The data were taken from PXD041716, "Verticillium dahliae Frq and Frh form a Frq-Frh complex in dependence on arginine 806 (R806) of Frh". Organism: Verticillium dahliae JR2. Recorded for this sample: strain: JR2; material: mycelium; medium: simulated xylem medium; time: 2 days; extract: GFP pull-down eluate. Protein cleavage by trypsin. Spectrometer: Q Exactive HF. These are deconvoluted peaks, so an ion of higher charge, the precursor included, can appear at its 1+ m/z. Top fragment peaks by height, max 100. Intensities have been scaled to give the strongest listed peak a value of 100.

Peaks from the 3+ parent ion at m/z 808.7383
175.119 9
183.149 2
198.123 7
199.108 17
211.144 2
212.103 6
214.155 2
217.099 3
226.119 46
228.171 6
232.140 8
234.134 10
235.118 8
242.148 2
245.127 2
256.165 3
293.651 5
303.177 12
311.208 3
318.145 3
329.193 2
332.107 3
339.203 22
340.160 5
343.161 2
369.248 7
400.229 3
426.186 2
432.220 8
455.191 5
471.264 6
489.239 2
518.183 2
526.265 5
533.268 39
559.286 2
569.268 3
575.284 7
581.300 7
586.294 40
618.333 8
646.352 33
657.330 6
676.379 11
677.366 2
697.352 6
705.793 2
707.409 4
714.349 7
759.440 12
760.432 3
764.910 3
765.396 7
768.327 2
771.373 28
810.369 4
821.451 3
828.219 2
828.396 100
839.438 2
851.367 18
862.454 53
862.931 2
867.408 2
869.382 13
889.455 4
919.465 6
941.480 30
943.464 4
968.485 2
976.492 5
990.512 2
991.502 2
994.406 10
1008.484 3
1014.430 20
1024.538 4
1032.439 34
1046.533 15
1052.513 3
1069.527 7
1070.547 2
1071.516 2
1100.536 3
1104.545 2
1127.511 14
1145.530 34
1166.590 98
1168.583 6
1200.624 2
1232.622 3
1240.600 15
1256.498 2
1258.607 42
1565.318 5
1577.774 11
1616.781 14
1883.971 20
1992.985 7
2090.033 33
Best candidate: HPW[Trp->Kynurenin]DDITYILPQLGGGAPGAEGR
Certainty: 0.85
Chemical formula: C108H162N30O34 | Intensity explained: 59% | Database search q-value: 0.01 | Protein: ATP citrate synthase (BJF96_g365, A0A2J8D2Y1) | Species: Verticillium dahliae | Observed mass: 2423.193 Da | Residues whose order the peaks leave open: H1-P2, W3-I6, A20-E21
Interpreted peaks: y10 (828.40); y13 (1166.59); int. PQ (226.12); b10 (1258.61); y6 (586.29); b9 (1145.53); b8 (1032.44); y11 (941.48); y9 (771.37); int. LPQ (339.20); b8-H2O (1014.43); b7-H2O (851.37); b10-H2O (1240.60); b9-H2O (1127.51); b7 (869.38); y1 (175.12); y2 (232.14); b2 (235.12); y4 (432.22); b19 (1992.99); y13-NH3++ (575.28); y8 (714.35); int. PQ-CO (198.12); y12 (1069.53); y7 (657.33); y12-H2O++ (526.27); y6++ (293.65); y12-NH3 (1052.51); y6-NH3 (569.27); int. QL-CO (214.16); y20-H2O++ (991.50); y5 (489.24); b18++ (968.49); int. LP-CO (183.15); int. QL (242.15); b6 (768.33); b7-H2O++ (426.19); y5++ (245.13); int. LP (211.14)